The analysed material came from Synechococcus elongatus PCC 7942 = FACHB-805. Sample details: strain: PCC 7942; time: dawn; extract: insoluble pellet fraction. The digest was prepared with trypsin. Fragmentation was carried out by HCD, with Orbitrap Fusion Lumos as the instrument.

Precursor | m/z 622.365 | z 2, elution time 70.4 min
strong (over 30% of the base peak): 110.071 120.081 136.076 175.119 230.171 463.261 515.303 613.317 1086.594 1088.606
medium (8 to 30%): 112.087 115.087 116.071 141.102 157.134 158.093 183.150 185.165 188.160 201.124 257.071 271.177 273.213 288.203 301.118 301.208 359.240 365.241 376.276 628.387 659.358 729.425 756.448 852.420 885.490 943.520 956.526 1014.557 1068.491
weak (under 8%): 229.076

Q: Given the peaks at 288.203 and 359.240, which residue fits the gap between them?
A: The match is alanine (A): gap 71.037, residue mass 71.037.

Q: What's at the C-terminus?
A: R = arginine.

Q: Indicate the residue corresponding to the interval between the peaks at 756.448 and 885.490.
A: With a residue mass of 129.043, glutamate (E) matches the gap of 129.042.

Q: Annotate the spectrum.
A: 175.119 = y1 +R; 288.203 = y2 +L; 359.240 = y3 +A; 729.425 = y6 +LQE; 943.520 = y8 +VD; 301.208 = b1 +[+229.1629]-A; 515.303 = b3 +VD; 628.387 = b4 +L; 756.448 = b5 +Q; 885.490 = b6 +E; 956.526 = b7 +A; 158.093 = y1-NH3; 271.177 = y2-NH3; 463.261 = y8-H2O++; 273.213 = a1; 112.087 = imm R-NH3; 230.171 = tag ion

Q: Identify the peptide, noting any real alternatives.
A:
1. [+229.1629]-AVDLQEALR	99%

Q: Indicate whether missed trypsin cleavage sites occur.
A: No, none.

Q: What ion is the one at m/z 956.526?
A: The peak at m/z 956.526 belongs to b7, i.e. the first 7 residues (AVDLQEA), charge 1+.